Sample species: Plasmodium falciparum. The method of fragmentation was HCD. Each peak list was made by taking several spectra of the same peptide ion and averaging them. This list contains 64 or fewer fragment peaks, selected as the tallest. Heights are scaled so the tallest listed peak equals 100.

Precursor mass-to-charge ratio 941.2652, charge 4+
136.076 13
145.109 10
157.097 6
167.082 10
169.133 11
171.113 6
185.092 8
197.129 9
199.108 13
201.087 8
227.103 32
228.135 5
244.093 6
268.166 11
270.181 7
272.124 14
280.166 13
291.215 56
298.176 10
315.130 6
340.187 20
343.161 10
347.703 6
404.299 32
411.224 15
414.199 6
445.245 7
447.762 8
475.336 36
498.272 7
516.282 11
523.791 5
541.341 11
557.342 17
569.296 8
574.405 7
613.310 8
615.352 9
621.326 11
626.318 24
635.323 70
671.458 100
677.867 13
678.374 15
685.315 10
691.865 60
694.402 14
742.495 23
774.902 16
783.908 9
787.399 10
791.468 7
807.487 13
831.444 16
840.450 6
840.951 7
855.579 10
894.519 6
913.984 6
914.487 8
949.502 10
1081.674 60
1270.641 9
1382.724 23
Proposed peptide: [iTRAQ4plex]-IIADHLSC[Carbamidomethyl]TNIPSIFAVGDVAENVPELAPVAIK[iTRAQ4plex] (very high)
PTMs: an iTRAQ 4-plex tag on the N-terminus, carbamidomethylation on C8 and an iTRAQ 4-plex tag on K33
Elemental formula: C164[13C]6H277N41[15N]2O50S
Explained intensity: 89%
Cleavages seen: 18 of 32
Protein: Thioredoxin reductase (TRXR, P61076)
Position in protein: 415-447
Taxon: Plasmodium falciparum
Order taken from the database: I1-D4, C8-N10, P12-S13, V17-V24, P25-E26
Peak identities: {"intact tag": 145.109, "int VG": 157.097, "int PS-H2O": 167.082, "int VP-CO": 169.133, "int AV": 171.113, "int PS": 185.092, "int VP": 197.129, "int PE-CO": 199.108, "int AE": 201.087, "int PE": 227.103, "int NI": 228.135, "int EN": 244.093, "int APV": 268.166, "int VGD": 272.124, "int IPS-H2O": 280.166, "y1": 291.215, "int IPS": 298.176, "int AEN": 315.130, "int PEL": 340.187, "int ENV": 343.161, "b5++": 347.703, "y2": 404.299, "int PELA": 411.224, "int VAEN": 414.199, "int PSIF": 445.245, "b7++": 447.762, "y3": 475.336, "int PSIFA": 516.282, "y9++": 541.341, "b4": 557.342, "b9-H2O++": 569.296, "y4": 574.405, "int PSIFAV": 615.352, "b10-H2O++": 626.318, "b10++": 635.323, "y5": 671.458, "b11++": 691.865, "b5": 694.402, "y6": 742.495, "b13-H2O++": 774.902, "b13++": 783.908, "b6": 807.487, "b14-H2O++": 831.444, "b14++": 840.450, "b14++ isotope": 840.951, "y7": 855.579, "b7": 894.519, "b15++": 913.984, "b15++ isotope": 914.487, "b16++": 949.502, "y9": 1081.674, "b11": 1382.724}